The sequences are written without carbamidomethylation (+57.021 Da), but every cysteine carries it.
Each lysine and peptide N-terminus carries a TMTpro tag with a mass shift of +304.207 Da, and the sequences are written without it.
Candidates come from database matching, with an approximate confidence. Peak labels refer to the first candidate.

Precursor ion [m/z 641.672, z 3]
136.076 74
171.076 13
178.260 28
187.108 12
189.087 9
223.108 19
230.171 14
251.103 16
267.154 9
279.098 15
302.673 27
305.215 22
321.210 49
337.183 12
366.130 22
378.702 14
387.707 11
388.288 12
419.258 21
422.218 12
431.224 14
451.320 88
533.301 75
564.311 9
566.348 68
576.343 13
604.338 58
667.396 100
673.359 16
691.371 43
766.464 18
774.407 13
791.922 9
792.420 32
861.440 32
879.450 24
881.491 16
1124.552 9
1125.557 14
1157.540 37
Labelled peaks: y1 (451.320); y2 (566.348); y3 (667.396); y4 (766.464); y5 (881.491); b1 (419.258); b2 (533.301); b3 (604.338); b4 (691.371); b5 (792.420); b6 (879.450); b8 (1157.540); b4-H2O (673.359); b5-H2O (774.407); b6-H2O (861.440); a3 (576.343); int. ST-H2O (171.076); int. ST (189.087); int. SY-CO (223.108); int. SY (251.103); int. YD (279.098); int. SYD (366.130); immonium Y (136.076); intact tag (305.215)
Possible peptides:
#1 NNASTSYDVTDK (confidence 99%)
Modified residues: only the fixed ones
Theoretical neutral mass: 1921.9878 Da
Bond coverage: 11 of 11
Protein match: Large ribosomal subunit protein uL3-like (Rpl3l, E9PWZ3)
Precursor neutral mass: 1921.994 Da
Residues whose order the peaks leave open: none

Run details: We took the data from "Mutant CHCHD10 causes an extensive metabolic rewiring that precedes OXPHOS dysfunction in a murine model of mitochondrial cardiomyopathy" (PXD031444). The sample was prepared from Mus musculus. Conditions of this sample: material: heart. Cleavage enzyme: trypsin. Spectra from Orbitrap Fusion Lumos, fragmentation method HCD.